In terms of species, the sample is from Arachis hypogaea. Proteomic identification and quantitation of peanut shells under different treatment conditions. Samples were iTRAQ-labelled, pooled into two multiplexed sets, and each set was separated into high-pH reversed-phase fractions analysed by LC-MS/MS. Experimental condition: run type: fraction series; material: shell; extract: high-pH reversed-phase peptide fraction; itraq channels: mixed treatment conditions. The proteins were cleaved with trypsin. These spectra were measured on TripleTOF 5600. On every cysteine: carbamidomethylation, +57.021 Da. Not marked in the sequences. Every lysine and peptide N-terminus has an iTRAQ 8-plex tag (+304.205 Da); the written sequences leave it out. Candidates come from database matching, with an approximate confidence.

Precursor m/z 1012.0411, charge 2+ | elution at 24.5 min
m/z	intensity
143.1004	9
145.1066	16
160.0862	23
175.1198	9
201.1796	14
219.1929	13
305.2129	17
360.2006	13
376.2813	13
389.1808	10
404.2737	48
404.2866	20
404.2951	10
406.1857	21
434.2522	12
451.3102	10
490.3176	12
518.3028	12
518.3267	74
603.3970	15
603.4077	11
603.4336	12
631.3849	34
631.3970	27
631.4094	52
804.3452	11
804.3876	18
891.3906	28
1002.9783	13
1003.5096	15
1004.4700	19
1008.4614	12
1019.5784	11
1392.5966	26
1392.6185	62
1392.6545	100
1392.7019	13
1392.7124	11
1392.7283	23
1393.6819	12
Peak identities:
175.12,y1 +R
406.19,y3 +CA
891.39,y8
1004.47,y9 +I
1392.65,y12 +PYQ
404.29,b1 +V
518.33,b2 +N
631.41,b3 +I
1019.58,b6 +PYQ
376.28,a1
603.41,a3
1003.51,p-NH3(2+)
389.18,internal PYQ
305.21,whole tag
Candidates:
- VNIPYQISPSVDCAR | 99%
Formula: C81[13C]7H143N24[15N]O27S; Precursor error: +8.2 ppm; Matched intensity: 46%; Protein: Non-specific lipid-transfer protein (Ahy_B04g071450, A0A444ZKS5); Measured neutral mass: 2022.068 Da; Residues the ladder does not order: P4-Q6, S8-D12, C13-A14